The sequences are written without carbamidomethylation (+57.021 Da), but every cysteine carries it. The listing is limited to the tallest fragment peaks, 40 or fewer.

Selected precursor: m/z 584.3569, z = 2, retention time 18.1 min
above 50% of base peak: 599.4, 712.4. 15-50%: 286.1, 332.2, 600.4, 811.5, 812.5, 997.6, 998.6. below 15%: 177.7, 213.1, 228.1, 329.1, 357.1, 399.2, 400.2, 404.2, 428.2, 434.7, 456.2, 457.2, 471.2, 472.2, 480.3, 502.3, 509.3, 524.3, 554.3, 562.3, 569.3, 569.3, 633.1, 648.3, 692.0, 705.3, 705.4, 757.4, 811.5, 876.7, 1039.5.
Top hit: AVGEVLPAVKGK
How sure: 99%
Molecular formula: C53H94N14O15 | Calculated mass: 1166.7023 Da | Mass error: -2.6 ppm | Intensity explained: 64% | Bond coverage: 7 of 11 | Source protein: Glyceraldehyde-3-phosphate dehydrogenase (gapC, Q43311) | Residues: 231-242 | Precursor neutral mass: 1166.699 Da
Assigned peaks:
| m/z | ion |
|---|---|
| 332.2 | y3 |
| 502.3 | y5 |
| 599.4 | y6 |
| 712.4 | y7 |
| 811.5 | y8 |
| 471.2 | y9++ |
| 997.6 | y10 |
| 228.1 | b3 |
| 357.1 | b4 |
| 456.2 | b5 |
| 569.3 | b6 |
| 648.3 | b7-H2O |
| 329.1 | a4 |
| 428.2 | a5 |
| 600.4 | y6 iso1 |
| 998.6 | y10 iso1 |

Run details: Sample source (organism): Euglena gracilis. The sample: strain: NIES-48; material: cells; treatment: aerobic; medium: nitrogen-free modified Cramer-Myers medium pH 3.5; extract: K-epsilon-GG ubiquitin remnant peptide enrichment; method: timsTOF HT, 60 min gradient, DDA. Protein digestion was performed with trypsin. Expect fragment mass errors of up to 0.5 m/z.